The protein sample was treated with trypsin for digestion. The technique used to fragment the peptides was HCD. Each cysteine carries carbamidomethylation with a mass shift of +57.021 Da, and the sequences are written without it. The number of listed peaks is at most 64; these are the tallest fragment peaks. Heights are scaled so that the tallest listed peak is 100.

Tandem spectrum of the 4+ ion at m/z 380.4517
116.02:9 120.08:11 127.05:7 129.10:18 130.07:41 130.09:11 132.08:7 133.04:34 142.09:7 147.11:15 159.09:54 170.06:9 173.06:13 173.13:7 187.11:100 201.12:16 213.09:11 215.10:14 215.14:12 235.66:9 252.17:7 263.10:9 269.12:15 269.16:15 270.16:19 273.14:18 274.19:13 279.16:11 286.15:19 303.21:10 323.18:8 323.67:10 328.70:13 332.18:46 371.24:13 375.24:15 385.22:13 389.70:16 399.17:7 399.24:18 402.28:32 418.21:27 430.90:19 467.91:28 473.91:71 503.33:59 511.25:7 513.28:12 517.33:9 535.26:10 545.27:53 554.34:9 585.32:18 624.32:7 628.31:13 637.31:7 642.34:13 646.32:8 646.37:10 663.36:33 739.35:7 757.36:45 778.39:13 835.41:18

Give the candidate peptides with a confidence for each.
VERIWGDCTVRK, 0.99

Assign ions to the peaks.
{"147.11": "y1", "303.21": "y2", "402.28": "y3", "503.33": "y4", "252.17": "y4^2+", "663.36": "y5", "332.18": "y5^2+", "778.39": "y6", "389.70": "y6^2+", "835.41": "y7", "418.21": "y7^2+", "511.25": "y8^2+", "430.90": "y10^3+", "473.91": "y11^3+", "385.22": "b3", "129.10": "y1-H2O", "130.09": "y1-NH3", "323.18": "y5-H2O^2+", "323.67": "y5-NH3^2+", "201.12": "a2", "399.24": "int. ERI", "585.32": "int. ERIW", "133.04": "imm C(cam)", "159.09": "imm W"}

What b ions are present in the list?
b3.